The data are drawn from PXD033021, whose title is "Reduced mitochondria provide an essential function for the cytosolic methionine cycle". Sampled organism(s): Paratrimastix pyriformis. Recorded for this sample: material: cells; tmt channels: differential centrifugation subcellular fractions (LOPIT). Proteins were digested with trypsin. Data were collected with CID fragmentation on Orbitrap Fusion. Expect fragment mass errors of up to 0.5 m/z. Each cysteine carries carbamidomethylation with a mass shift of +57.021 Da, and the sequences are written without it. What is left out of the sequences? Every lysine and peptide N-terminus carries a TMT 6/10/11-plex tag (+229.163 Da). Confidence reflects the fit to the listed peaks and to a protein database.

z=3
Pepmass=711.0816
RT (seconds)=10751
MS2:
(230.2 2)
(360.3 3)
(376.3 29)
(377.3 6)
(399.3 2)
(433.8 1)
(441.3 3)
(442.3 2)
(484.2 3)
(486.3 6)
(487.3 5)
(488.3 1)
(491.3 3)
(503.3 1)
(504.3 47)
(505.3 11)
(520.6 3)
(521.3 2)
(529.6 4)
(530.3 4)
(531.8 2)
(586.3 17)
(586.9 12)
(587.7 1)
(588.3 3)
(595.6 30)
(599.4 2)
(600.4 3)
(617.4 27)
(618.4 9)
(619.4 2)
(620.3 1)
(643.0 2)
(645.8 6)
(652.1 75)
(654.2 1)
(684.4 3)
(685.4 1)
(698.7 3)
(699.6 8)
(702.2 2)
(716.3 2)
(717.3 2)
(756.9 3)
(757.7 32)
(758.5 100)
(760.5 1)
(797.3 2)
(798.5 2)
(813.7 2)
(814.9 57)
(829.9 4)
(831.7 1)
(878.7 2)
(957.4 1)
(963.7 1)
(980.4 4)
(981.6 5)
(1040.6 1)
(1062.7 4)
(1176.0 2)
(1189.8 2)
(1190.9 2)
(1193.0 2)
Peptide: DPEIICTMLLVLQK (prob. 99%)
Modified residues: only the fixed ones
Chemical formula: C90[13C]8H169N19[15N]2O26S2
Calculated monoisotopic mass: 2130.2198 Da
Intensity explained: 61%
Backbone bonds with an ion: 6 of 13
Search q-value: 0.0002
Interpreted peaks: b9^2 652.1, b12^2 814.9, y2 504.3, b11^2 757.7, b8^2 595.6, y1 376.3, y3 617.4, b8-H2O^2 586.3, y2+i 505.3, y3+i 618.4, y2-H2O 486.3, y1+i 377.3, b4 684.4, y3-NH3 600.4, b9-H2O^2 643.0, b4+i 685.4